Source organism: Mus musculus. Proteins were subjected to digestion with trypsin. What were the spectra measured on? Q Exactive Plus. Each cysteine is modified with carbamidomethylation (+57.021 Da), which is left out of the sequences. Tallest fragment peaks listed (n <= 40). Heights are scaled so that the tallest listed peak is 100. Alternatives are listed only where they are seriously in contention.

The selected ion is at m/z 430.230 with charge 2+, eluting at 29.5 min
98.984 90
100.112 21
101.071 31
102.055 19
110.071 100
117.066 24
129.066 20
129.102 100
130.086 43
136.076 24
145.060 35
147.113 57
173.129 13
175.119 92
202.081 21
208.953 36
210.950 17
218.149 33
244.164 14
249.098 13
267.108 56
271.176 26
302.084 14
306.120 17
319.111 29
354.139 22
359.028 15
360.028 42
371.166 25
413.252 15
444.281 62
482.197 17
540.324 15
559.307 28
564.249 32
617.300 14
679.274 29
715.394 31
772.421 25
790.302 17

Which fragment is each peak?
y1 +K at 147.113; y4 +PTV at 444.281; y5 +D at 559.307; y7 +GV at 715.394; y8 +G at 772.421; b2 +SG at 145.060; b3 +G at 202.081; y1-18 at 129.102; y1-17 at 130.086; a2 at 117.066

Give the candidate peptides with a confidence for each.
SGGVDPTVK (prob. 0.99)

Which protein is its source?
Gem-associated protein 5 (Gemin5, Q8BX17), residues 274 to 282.